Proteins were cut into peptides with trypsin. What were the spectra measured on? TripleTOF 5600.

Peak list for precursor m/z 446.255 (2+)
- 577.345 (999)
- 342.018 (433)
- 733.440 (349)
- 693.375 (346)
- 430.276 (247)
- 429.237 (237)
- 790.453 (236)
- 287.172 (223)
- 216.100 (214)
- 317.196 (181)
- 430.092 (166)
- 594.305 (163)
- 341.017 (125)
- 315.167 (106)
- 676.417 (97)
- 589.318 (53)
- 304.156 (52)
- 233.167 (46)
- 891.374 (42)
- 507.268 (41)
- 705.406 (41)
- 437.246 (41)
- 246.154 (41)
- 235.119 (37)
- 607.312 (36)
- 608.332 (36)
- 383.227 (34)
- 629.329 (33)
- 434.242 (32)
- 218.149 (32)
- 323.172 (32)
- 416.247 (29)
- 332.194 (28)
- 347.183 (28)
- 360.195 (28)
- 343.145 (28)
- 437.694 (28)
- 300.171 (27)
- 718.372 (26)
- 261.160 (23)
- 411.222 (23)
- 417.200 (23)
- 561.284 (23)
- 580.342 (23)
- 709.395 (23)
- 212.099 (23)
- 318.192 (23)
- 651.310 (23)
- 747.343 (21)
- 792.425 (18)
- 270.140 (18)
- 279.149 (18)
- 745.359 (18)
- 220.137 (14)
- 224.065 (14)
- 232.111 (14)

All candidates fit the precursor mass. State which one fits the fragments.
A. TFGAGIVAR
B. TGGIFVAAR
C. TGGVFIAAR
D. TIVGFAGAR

TGGVFIAAR, choice C.

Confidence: 0.99
Peak assignments:
y5 577.345
y7 733.440
y4 430.276
y8 790.453
a4 287.172
b3 216.100
y3 317.196
b4 315.167
y6 676.417
int. FI-CO 233.167
p-H2O++ 437.246
y2 246.154
y3-NH3 300.171
int. FI 261.160